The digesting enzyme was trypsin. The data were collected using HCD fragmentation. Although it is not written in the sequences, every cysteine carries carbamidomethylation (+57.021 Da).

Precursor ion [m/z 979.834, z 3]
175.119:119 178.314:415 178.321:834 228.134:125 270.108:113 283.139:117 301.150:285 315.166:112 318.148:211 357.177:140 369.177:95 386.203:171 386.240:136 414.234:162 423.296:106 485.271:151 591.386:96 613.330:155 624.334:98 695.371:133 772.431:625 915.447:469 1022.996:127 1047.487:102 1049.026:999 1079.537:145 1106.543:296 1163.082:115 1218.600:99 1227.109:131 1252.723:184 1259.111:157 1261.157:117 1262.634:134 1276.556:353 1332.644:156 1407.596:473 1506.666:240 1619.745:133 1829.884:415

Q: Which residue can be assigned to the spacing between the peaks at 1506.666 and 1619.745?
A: The spacing of 113.079 matches leucine or isoleucine (L/I), whose residue mass is 113.084.

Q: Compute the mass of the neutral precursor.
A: M = (m/z − 1.00728) × 3 = 2936.480 Da.

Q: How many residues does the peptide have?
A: 28 residues in total.

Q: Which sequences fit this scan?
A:
- VSNLAQIDPGLPILVMGGDCDPVSEGKR: 0.99

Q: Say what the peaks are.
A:
175.119 → y1 +R
772.431 → y7
1047.487 → y9 +CD
1276.556 → y12 +GGD
1407.596 → y13 +M
1506.666 → y14 +V
1619.745 → y15 +L
1829.884 → y17 +PI
915.447 → y17^2+
1049.026 → y20^2+ +PGL
1106.543 → y21^2+ +D
1163.082 → y22^2+ +I
1227.109 → y23^2+ +Q
1262.634 → y24^2+ +A
301.150 → b3 +VSN
414.234 → b4 +L
485.271 → b5 +A
613.330 → b6 +Q
1218.600 → y23-NH3^2+
283.139 → b3-H2O
386.240 → a4
228.134 → internal NL
270.108 → internal DPG
315.166 → internal SNL
357.177 → internal QID
386.203 → internal SNLA
423.296 → internal PILV
591.386 → internal PGLPIL

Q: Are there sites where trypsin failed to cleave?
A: Missed cleavages: 1; C-terminal to K27.